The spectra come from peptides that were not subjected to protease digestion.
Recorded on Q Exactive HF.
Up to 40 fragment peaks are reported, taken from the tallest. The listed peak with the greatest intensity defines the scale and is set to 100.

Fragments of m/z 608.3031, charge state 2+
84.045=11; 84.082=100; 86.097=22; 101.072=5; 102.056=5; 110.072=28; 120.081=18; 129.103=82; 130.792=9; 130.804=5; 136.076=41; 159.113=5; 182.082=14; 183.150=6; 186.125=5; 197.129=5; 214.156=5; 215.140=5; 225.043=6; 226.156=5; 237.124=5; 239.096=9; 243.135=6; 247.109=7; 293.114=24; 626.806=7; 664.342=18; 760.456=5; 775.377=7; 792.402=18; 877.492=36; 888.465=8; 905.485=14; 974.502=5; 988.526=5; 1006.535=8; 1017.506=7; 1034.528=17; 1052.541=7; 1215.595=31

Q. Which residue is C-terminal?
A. Y, that is, tyrosine.

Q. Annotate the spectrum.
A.
imm. K-NH3 84.08
imm. Y 136.08
a7 877.49
precursor 1215.60
y2-H2O 293.11
imm. L/I 86.10
b5 664.34
b6 792.40
b8 1034.53
y1 182.08
b7 905.49
imm. E-H2O 84.05
a8 1006.54
b7-NH3 888.47
b2-H2O 247.11
b6-NH3 775.38
b8-NH3 1017.51
y8 1052.54
a2 237.12
imm. E 102.06
imm. Q 101.07

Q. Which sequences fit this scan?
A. YTRKDQLEY
Est. probability: 99%

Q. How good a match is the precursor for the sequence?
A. The calculated value is m/z 608.3039, and the resulting error is -1.2 ppm.

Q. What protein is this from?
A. Zinc finger and BTB domain-containing protein 34 (ZBTB34, Q8NCN2), residues 409 to 417 (other genes whose proteins hold it: 1).